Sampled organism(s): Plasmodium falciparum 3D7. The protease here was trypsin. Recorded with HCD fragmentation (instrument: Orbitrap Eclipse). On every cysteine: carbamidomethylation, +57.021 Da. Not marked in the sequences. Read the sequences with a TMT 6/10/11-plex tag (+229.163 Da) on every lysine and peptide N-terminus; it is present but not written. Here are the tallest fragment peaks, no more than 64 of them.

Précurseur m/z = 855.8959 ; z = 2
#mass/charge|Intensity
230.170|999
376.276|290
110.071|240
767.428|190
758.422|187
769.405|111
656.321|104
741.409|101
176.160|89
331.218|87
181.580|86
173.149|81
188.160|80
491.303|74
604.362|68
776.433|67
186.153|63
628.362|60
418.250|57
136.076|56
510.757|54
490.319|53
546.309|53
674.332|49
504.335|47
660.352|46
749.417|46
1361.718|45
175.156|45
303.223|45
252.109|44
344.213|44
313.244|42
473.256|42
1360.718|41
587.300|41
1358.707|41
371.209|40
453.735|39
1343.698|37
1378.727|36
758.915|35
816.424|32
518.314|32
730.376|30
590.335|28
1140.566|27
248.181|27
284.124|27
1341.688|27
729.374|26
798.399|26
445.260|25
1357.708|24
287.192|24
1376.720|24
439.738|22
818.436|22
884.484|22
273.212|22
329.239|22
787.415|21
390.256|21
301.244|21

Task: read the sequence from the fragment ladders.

The 2+ precursor at m/z 855.8959 corresponds to a neutral mass of 1709.777 Da.

Stepping through the y ions from the C-terminus, beginning from water plus a proton (19.018):
y1 376.276: +357.258 = K(+229.16)
y2 490.319: +114.043 = N
y3 604.362: +114.043 = N
Whole peptide (MH+) minus the last y ion: 1106.42 = an unresolved gap

b-ion series, N-terminus onward, starting at 1.007 (a proton):
b1 331.218: +330.211 = T with the terminal +229.16
b2 418.250: +87.032 = S
b3 546.309: +128.059 = Q
b4 660.352: +114.043 = N

Joining the ladders at b 660.352 and y 604.362: 447.08 = an unresolved gap

So far the sequence reads TSQN[gap 447.08]NNK, with masses in place of the unread parts.

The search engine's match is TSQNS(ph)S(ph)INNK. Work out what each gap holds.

The gap of 447.08 is S(ph)S(ph)I, calculated 447.081.
Calculated mass 1709.779 Da; observed 1709.777 Da.

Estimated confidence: very high, 99%
Ion assignments: tag ion (230.17), a1 (303.22), b1 (331.22), y1 (376.28), a2 (390.26), b2 (418.25), y2 (490.32), a3 (518.31), b3 (546.31), y3 (604.36), b4 (660.35), b5-H3PO4 (729.37)